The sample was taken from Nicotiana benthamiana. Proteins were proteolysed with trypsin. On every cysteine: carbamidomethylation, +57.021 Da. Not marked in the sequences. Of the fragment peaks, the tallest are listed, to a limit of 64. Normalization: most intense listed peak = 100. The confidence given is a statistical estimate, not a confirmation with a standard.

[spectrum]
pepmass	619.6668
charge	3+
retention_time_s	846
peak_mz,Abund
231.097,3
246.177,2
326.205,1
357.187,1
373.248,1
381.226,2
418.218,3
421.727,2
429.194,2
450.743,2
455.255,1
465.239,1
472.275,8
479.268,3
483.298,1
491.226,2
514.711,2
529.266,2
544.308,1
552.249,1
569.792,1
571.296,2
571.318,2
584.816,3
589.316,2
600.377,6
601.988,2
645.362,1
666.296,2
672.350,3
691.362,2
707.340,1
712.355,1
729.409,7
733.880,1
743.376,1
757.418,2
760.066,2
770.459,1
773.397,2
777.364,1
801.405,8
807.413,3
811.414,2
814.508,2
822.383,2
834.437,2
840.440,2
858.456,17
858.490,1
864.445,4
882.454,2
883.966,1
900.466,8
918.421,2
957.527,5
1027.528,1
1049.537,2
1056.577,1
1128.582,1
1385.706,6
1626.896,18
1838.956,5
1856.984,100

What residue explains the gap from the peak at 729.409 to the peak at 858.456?
The interval measures 129.047 and matches glutamate (E), residue mass 129.043.

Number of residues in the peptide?
Residues: 16.

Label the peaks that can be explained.
246.18	y2 +VK
600.38	y5 +KPE
729.41	y6 +E
858.46	y7 +E
957.53	y8 +V
479.27	y8^2+
1056.58	y9 +V
757.42	y13^2+
1626.90	y14 +L
231.10	b2 +TE
472.28	b4 +LK
672.35	b6 +AE
801.41	b7 +E
900.47	b8 +V
450.74	b8^2+
1128.58	b10 +VE
1385.71	b12 +EK
840.44	y7-18
584.82	y10-17^2+
455.26	b4-17
882.45	b8-18
1856.98	p

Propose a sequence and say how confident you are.
TELKAEEVVEEKPEVK [0.99]

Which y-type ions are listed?
y2, y5, y6, y7, y8, y9, y13 and y14.